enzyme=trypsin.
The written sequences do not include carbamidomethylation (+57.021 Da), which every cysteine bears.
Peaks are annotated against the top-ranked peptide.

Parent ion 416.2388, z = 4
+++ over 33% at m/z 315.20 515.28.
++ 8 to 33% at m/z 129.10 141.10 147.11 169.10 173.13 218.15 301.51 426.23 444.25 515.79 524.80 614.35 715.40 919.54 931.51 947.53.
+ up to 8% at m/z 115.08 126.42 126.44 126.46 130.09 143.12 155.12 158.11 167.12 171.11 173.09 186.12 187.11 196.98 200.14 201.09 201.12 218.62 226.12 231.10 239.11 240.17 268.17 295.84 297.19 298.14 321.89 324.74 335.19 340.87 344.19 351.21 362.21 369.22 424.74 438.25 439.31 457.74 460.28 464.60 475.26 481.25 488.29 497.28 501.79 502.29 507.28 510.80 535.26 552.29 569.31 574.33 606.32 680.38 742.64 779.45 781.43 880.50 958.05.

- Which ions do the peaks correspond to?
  {"y_1": 147.11, "y_2": 218.15, "y_3": 315.20, "y_3^2+": 158.11, "y_4": 444.25, "y_5": 515.28, "y_6": 614.35, "y_7": 715.40, "b_3": 344.19, "b_4": 481.25, "b_5": 552.29, "b_6": 680.38, "b_8^2+": 424.74, "b_10^2+": 524.80, "b_11^2+": 574.33, "y_1-H2O": 129.10, "y_1-NH3": 130.09, "y_2-H2O": 200.14, "y_2-NH3": 201.12, "y_3-H2O": 297.19, "y_4-H2O": 426.23, "b_2-NH3": 226.12, "b_5-NH3": 535.26, "b_10-H2O^2+": 515.79, "int PA-CO": 141.10, "int AV-CO": 143.12, "int PA": 169.10, "int AV": 171.11, "int AE-CO": 173.09, "int AE": 201.09, "int TH": 239.11, "int PAV": 268.17, "int AEP": 298.14}

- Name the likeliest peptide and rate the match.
  1. KNTHAKPAVTVAEPAK, 0.99

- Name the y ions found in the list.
  y1, y2, y3, y4, y5, y6 and y7.